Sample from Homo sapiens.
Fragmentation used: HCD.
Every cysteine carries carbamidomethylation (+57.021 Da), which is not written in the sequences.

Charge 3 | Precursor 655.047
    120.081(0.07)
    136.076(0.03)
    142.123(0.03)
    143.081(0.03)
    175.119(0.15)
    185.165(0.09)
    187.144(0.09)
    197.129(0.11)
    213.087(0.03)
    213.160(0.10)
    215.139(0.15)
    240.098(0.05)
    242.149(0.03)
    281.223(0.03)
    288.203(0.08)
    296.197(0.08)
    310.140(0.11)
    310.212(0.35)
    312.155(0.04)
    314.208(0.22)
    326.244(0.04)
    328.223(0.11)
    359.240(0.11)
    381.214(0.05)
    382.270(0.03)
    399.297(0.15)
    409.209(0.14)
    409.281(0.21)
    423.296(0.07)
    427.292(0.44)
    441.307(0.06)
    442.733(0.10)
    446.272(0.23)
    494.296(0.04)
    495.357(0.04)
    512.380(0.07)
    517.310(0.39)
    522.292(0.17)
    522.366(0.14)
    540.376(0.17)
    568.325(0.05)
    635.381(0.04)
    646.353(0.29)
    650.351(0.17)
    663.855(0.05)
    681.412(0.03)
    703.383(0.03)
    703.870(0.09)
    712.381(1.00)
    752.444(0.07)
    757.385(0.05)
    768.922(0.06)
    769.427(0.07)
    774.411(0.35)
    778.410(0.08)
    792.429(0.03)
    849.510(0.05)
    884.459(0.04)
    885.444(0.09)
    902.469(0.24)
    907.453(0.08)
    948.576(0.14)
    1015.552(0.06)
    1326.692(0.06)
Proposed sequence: ITLVLPPDVIQQEASALR (high, 99%)
Modified residues: none
Elemental formula: C88H151N23O27
Calculated mass: 1962.1150 Da
Cleavages seen: 15 of 17
Protein: Polyamine deacetylase HDAC10 (HDAC10, Q969S8)
Position in protein: 421-438
Taxon: Homo sapiens
Peak labels: y1 = 175.119 | y2 = 288.203 | y3 = 359.240 | y4 = 446.272 | y5 = 517.310 | y6 = 646.353 | y7 = 774.411 | y8 = 902.469 | y9 = 1015.552 | y12 = 1326.692 | y12^2 = 663.855 | y13^2 = 712.381 | y14^2 = 768.922 | b2 = 215.139 | b3 = 328.223 | b4 = 427.292 | b5 = 540.376 | b8 = 849.510 | b9 = 948.576 | y7-NH3 = 757.385 | y8-H2O = 884.459 | y8-NH3 = 885.444 | y8-H2O^2 = 442.733 | y13-H2O^2 = 703.383 | y13-NH3^2 = 703.870 | b2-H2O = 197.129 | b3-H2O = 310.212 | b4-H2O = 409.281 | b5-H2O = 522.366 | a2 = 187.144 | a4 = 399.297 | a5 = 512.380 | internal-LV-CO = 185.165 | internal-PD = 213.087 | internal-LV = 213.160 | internal-IQ = 242.149 | internal-TLV-H2O = 296.197 | internal-PPD = 310.140 | internal-PDV = 312.155 | internal-TLV = 314.208 | internal-LVL = 326.244 | internal-PPDV = 409.209 | internal-LVLP = 423.296 | internal-PPDVI = 522.292 | internal-PPDVIQ = 650.351 | y14^2 iso1 = 769.427